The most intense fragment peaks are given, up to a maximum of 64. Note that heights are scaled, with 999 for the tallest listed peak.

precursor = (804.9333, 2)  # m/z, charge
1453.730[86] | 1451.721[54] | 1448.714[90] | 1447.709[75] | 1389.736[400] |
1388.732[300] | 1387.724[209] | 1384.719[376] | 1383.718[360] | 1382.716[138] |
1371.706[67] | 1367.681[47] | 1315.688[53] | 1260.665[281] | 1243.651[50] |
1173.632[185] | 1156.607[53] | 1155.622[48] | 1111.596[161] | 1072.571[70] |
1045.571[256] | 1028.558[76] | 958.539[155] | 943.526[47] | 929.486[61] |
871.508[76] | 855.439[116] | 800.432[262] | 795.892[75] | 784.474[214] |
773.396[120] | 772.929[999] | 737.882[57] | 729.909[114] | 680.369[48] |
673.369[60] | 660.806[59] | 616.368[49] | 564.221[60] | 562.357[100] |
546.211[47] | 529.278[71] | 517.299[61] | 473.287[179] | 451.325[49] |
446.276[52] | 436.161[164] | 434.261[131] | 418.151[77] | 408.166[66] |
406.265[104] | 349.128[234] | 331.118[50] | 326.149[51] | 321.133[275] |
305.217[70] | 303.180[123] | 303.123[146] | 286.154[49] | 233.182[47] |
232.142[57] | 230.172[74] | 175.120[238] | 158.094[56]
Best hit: (+304.21)-EM(+15.99)VQQAELGQR
Confidence: good
Also possible: nothing close
Modifications: a TMTpro tag on the N-terminus and oxidation on M2 | Molecular formula: C60[13C]7H114N18[15N]2O23S | Calculated monoisotopic mass: 1607.8262 Da | Bond coverage: 7 of 10 | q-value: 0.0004 | Protein's organism: Mus musculus | Neutral mass: 1607.852 Da
Fragment matches: {"precursor-CH4SO++": 772.929, "y1": 175.120, "y4": 473.287, "y10-CH4SO": 1111.596, "b1": 434.261, "y2": 303.180, "a1": 406.265, "y9": 1028.558, "intact tag": 305.217, "b7-CH4SO": 1072.571, "y8": 929.486, "b2-CH4SO": 517.299, "y6": 673.369, "y1-NH3": 158.094, "y2-NH3": 286.154, "b3-CH4SO": 616.368, "b3": 680.369, "b6-CH4SO": 943.526}

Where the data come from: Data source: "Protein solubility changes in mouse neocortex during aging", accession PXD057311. The biological source of the sample is Mus musculus. Recorded for this sample: run type: fraction series; material: neocortex; fraction: basic pH fraction 30. Peptides were generated by digestion with trypsin. Acquisition: HCD on Orbitrap Exploris 480.